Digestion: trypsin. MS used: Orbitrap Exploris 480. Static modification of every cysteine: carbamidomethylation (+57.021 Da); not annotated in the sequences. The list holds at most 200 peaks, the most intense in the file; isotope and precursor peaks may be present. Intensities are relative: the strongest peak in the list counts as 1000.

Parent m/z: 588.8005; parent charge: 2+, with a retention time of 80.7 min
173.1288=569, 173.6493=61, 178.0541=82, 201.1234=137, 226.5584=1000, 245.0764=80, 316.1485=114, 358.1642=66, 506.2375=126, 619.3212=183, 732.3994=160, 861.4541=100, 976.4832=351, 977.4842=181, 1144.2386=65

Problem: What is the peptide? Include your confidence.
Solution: SLDELIEMAR [almost certain, 99%]

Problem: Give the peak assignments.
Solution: 173.1288 a2+, 201.1234 b2+, 245.0764 DE internal, 316.1485 b3+, 506.2375 y4+, 619.3212 y5+, 732.3994 y6+, 861.4541 y7+, 976.4832 y8+, 977.4842 y8+ isotope

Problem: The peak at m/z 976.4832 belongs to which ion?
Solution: m/z: 976.4832 | Ion: y8+ | Description: the last 8 residues (DELIEMAR), charge 1+

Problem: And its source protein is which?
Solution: Peptide ABC transporter substrate-binding protein (JM64_07280, A0A172T478, Fervidobacterium pennivorans), residues 544 to 553; number of other genes with the same peptide: 3.

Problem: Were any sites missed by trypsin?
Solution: No, none.